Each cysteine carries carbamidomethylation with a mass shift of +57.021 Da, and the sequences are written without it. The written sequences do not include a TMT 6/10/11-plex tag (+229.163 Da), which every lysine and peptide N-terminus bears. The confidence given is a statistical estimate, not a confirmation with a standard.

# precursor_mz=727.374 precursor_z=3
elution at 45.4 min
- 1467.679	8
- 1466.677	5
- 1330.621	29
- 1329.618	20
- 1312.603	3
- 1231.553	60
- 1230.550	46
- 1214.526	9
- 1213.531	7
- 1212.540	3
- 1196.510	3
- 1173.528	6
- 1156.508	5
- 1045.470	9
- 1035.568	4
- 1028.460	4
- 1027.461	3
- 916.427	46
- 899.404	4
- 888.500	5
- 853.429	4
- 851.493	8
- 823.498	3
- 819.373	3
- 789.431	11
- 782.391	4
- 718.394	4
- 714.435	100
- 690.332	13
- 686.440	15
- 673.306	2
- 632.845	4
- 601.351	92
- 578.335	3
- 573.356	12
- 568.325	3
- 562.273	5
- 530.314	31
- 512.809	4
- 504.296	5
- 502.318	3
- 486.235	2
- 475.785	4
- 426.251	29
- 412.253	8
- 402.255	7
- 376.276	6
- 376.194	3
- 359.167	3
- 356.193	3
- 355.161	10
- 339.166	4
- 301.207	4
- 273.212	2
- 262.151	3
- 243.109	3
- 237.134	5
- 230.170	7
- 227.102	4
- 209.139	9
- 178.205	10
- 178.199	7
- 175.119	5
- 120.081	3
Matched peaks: 120.08 [imm(F)], 175.12 [y1+], 230.17 [tag ion], 426.25 [b6++], 573.36 [a4+], 601.35 [b4+], 686.44 [a5+], 714.44 [b5+], 823.50 [a6+], 851.49 [b6+], 1312.60 [y10-NH3+], 1329.62 [y10+], 1330.62 [y10+ iso1], 1466.68 [y11+]
Proposed sequence: NVASLHFM(+15.99)LHEAHCLR
Certainty: 70%
Could also be: NVSALHFM(+15.99)LHEAHCLR, probability 10%

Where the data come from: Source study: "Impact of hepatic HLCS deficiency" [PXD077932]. Species sampled: Mus musculus. The proteins underwent trypsin digestion. MS/MS on Orbitrap Fusion Lumos, fragmentation by HCD.